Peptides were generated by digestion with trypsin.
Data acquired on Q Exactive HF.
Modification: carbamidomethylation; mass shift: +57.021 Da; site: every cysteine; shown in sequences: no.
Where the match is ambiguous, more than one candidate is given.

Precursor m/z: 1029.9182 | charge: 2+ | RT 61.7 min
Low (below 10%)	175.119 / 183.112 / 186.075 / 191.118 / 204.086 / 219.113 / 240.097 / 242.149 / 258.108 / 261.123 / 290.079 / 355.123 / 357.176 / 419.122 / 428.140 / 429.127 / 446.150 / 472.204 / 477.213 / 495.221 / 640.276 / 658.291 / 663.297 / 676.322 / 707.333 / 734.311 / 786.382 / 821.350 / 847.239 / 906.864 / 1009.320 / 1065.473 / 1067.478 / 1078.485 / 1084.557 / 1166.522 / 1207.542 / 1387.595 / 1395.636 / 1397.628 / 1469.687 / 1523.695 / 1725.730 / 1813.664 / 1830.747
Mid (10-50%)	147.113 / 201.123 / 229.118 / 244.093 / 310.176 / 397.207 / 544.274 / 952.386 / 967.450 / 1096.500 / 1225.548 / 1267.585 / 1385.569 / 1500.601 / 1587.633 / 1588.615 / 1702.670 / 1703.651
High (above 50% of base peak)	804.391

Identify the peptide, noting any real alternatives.
VEQDSDCEEYPYFSYK
Match confidence: 0.99

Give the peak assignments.
mz,ion
147.113,y1
310.176,y2
397.207,y3
544.274,y4
707.333,y5
804.391,y6
967.450,y7
1096.500,y8
1225.548,y9
1385.569,y10
1500.601,y11
1587.633,y12
1702.670,y13
229.118,b2
357.176,b3
472.204,b4
786.382,y6-H2O
1078.485,y8-H2O
1207.542,y9-H2O
1813.664,y14-NH3
906.864,y14-H2O 2+
201.123,a2
240.097,int. EQ-H2O
244.093,int. QD
258.108,int. EQ
261.123,int. YP
290.079,int. CE
419.122,int. CEE
446.150,int. QDSD
495.221,int. PYFS
658.291,int. PYFSY

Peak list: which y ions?
y1, y2, y3, y4, y5, y6, y7, y8, y9, y10, y11, y12 and y13.